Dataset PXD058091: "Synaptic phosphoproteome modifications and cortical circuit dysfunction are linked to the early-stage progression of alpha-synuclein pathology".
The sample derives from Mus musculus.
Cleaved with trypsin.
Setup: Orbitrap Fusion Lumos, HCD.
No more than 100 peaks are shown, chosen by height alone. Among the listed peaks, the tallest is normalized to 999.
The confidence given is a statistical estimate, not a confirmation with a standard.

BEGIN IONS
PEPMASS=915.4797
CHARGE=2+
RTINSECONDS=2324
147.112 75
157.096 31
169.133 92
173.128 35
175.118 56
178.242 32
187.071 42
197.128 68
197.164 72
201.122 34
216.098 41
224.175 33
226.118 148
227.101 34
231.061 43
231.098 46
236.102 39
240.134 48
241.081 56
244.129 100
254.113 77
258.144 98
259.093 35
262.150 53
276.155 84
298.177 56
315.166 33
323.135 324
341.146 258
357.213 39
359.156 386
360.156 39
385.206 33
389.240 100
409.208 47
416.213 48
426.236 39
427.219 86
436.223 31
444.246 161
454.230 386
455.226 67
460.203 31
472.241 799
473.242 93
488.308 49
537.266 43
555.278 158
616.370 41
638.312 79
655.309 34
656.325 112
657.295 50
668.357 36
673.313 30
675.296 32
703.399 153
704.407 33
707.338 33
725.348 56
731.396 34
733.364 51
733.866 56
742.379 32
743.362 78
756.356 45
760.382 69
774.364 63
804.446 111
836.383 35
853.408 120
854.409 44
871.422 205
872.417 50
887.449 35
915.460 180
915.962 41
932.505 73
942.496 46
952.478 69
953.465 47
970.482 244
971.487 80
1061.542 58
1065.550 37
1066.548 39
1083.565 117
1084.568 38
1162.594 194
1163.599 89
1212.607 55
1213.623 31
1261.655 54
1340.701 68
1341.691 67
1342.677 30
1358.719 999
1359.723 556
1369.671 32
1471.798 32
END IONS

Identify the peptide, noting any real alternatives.
DDKIPVTEQTSQVIEK, 99%

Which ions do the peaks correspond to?
m/z 1358.719: y12
m/z 472.241: b4
m/z 1359.723: y12 M+1
m/z 454.230: b4-18
m/z 359.156: b3
m/z 341.146: b3-18
m/z 1162.594: y10
m/z 444.246: a4
m/z 555.278: b10-18^2+
m/z 703.399: y6
m/z 656.325: PVTEQT internal
m/z 804.446: y7
m/z 389.240: y3
m/z 244.129: DK internal
m/z 258.144: y2-18
m/z 473.242: b4 M+1
m/z 169.133: PV-28 internal
m/z 1163.599: y10 M+1
m/z 427.219: PVTE internal
m/z 276.155: y2
m/z 147.112: y1
m/z 932.505: y8
m/z 1340.701: y12-18
m/z 197.128: PV internal
m/z 1061.542: y9
m/z 298.177: PVT internal
m/z 1261.655: y11
m/z 488.308: y4
m/z 416.213: TSQV internal
m/z 231.098: TE internal
m/z 231.061: b2
m/z 216.098: SQ internal
m/z 616.370: y5
m/z 360.156: b3 M+1
m/z 357.213: DKI internal
m/z 668.357: b6
m/z 173.128: VT-28 internal
m/z 201.122: VT internal
m/z 704.407: y6 M+1
m/z 315.166: SQV internal
m/z 1471.798: y13
m/z 460.203: TEQT internal

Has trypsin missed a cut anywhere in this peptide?
Cleavage did not occur after K3; the total is 1.

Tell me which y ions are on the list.
y1, y2, y3, y4, y5, y6, y7, y8, y9, y10, y11, y12 and y13.

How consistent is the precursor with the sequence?
The expected m/z is 915.4782, making the error +1.7 ppm.